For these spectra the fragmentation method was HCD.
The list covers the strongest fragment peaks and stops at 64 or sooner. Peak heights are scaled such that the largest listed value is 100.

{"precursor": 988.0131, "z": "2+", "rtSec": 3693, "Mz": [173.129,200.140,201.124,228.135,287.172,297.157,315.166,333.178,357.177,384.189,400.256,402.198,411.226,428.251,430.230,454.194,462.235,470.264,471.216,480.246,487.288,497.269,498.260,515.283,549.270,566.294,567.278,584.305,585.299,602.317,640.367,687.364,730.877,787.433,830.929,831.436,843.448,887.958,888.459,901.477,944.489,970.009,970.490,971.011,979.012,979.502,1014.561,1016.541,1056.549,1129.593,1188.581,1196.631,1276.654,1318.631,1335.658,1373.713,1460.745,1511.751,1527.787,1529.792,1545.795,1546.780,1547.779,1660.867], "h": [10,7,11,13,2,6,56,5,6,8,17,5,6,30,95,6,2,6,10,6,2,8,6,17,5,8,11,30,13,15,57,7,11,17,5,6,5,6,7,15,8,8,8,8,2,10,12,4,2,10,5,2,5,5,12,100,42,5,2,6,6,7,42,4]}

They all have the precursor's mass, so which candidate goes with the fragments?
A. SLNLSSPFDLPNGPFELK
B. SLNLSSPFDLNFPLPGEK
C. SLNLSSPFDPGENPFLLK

Which one? B, SLNLSSPFDLNFPLPGEK. Matched ions (b and y): 18 for A, 25 for B and 17 for C.

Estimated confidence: confident, 99%
Peak identities: 1373.713 [y12], 430.230 [y4], 640.367 [y6], 315.166 [b3], 1547.779 [y14], 1460.745 [y13], 428.251 [b4], 584.305 [b6-H2O], 515.283 [b5], 787.433 [y7], 400.256 [a4], 901.477 [y8], 602.317 [b6], 228.135 [int(LN)], 1014.561 [y9], 1335.658 [b12], 201.124 [b2], 730.877 [y13^2], 173.129 [a2], 979.502 [precursor-NH3^2], 1129.593 [y10], 944.489 [y17^2], 497.269 [b5-H2O], 888.459 [y16^2 isotope], 687.364 [y12^2], 200.140 [int(LN-CO)], 1545.795 [b14], 498.260 [b5-NH3], 887.958 [y16^2], 297.157 [b3-H2O], 411.226 [b4-NH3], 831.436 [y15^2 isotope], 333.178 [y3], 1318.631 [b12-NH3], 402.198 [int(NLSS)], 1276.654 [y11], 1188.581 [b11], 830.929 [y15^2], 1660.867 [y15], 287.172 [a3], 1527.787 [b14-H2O], 487.288 [a5], 1056.549 [b10-H2O], 979.012 [precursor-H2O^2]